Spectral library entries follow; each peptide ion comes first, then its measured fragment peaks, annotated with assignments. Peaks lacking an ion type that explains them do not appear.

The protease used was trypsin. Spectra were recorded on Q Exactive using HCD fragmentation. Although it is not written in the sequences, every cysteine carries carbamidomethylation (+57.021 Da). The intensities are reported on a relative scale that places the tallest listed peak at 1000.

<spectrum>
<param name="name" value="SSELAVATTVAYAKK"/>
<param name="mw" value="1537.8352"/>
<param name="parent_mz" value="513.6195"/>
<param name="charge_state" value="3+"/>
<productMz>129.102 130.086 136.076 143.118 147.077 147.113 157.061 157.133 171.113 173.091 173.128 175.072 185.129 189.087 199.071 200.140 201.123 215.139 217.081 235.107 242.150 243.133 275.207 284.196 286.103 296.160 304.114 314.170 330.166 346.244 467.767 470.228 476.776 488.235 509.311 580.347 679.411 780.459 881.509 934.524 952.550 1051.604</productMz>
<y>1000 247 637 749 786 323 490 219 526 79 121 511 334 146 169 307 105 418 214 121 114 218 254 150 477 136 168 180 92 207 97 92 112 88 361 561 352 349 470 97 713 151</y>
<ann>"y1-H2O" "y1-NH3" "imm. Y" "internal-AV-CO" "a2" "y1" "b2-H2O" "internal-LA-CO" "internal-AV" "internal-AT" "internal-TV-CO" "b2" "internal-LA" "internal-SE-CO" "internal-SE-H2O" "internal-AK" "internal-TV" "internal-EL-CO" "internal-SE" "internal-AY" "internal-AVA" "internal-EL" "y2" "internal-LAV" "b3-H2O" "internal-ELA-H2O" "b3" "internal-ELA" "internal-SEL" "y3" "y9-H2O 2+" "b5-H2O" "y9 2+" "b5" "y4" "y5" "y6" "y7" "y8" "y9-H2O" "y9" "y10"</ann>
</spectrum>
Conf.: 99%

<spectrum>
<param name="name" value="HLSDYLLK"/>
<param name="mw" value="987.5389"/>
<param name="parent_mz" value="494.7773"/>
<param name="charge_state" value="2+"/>
<productMz>84.081 86.097 101.108 110.072 129.102 130.086 136.076 147.113 173.128 201.124 223.155 249.160 251.150 260.197 277.154 316.151 338.181 366.128 373.281 435.196 453.207 479.213 536.341 616.270 701.360 729.353 738.403 851.485</productMz>
<y>223 1000 23 521 287 172 211 236 43 33 176 31 205 109 32 30 28 77 33 24 100 60 31 162 44 42 39 35</y>
<ann>"imm. K-NH3" "imm. L/I" "imm. K" "imm. H" "y1-H2O" "y1-NH3" "imm. Y" "y1" "internal-LS-CO" "internal-LS" "a2" "internal-YL-CO" "b2" "y2" "internal-YL" "internal-LSD" "b3" "internal-SDY" "y3" "b4-H2O" "b4" "internal-LSDY" "y4" "b5" "a6" "b6" "y6" "y7"</ann>
</spectrum>
Conf.: 99%

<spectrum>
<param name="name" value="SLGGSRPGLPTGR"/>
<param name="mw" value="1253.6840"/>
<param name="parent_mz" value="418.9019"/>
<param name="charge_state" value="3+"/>
<productMz>112.087 143.118 155.081 158.092 171.112 173.128 175.119 201.124 215.114 232.141 258.150 272.171 349.202 358.182 413.214 430.244 499.281 518.788 519.282 527.791 600.344 697.399</productMz>
<y>68 24 36 47 20 1000 317 120 21 25 22 23 32 80 40 97 53 40 44 981 40 264</y>
<ann>"imm. R-NH3" "internal-LG-CO" "internal-PG" "y1-NH3" "internal-LG" "a2" "y1" "b2" "y2-NH3" "y2" "b3" "y5 2+" "y7 2+" "internal-GGSR" "y4-NH3" "y4" "y10 2+" "y11-H2O 2+" "y11-NH3 2+" "y11 2+" "y6" "y7"</ann>
</spectrum>
Conf.: 99%